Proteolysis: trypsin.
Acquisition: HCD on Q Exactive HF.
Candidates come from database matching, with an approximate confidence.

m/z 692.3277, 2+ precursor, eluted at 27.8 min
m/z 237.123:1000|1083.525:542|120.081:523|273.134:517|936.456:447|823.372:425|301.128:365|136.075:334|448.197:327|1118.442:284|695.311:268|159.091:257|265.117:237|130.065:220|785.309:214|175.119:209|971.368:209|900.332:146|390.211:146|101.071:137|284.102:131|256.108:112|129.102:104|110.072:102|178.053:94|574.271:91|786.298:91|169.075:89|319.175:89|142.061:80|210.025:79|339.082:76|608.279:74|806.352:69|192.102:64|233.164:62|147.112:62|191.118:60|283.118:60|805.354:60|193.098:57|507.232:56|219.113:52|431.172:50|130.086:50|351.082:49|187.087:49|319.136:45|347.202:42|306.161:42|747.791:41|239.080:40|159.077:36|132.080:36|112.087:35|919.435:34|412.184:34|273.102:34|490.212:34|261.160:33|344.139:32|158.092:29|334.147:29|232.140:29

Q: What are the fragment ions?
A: 101.071 -> imm Q, 112.087 -> imm R-NH3, 120.081 -> imm F, 158.092 -> y1-NH3, 159.091 -> imm W, 175.119 -> y1, 233.164 -> internal FI-CO, 261.160 -> internal FI, 273.134 -> a2, 283.118 -> b2-H2O, 284.102 -> b2-NH3, 301.128 -> b2, 347.202 -> y3, 412.184 -> y7²⁺, 431.172 -> b3-NH3, 448.197 -> b3, 490.212 -> y4-NH3, 507.232 -> y4, 608.279 -> y5, 695.311 -> y6, 805.354 -> y7-H2O, 806.352 -> y7-NH3, 823.372 -> y7, 919.435 -> y8-NH3, 936.456 -> y8, 1083.525 -> y9

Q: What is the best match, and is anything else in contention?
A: {"NWFIQSTC[Carbamidomethyl]ATR": 0.99}

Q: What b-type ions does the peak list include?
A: b2 and b3.

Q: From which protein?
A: ADP-ribosylation factor 1 (ARF1, Q7KQL3), residues 152 to 162.

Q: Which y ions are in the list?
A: y1, y3, y4, y5, y6, y7, y8 and y9.

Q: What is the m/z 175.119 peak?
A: The ion y1 gives the peak at m/z 175.119; it corresponds to the last residue (R), charge 1+.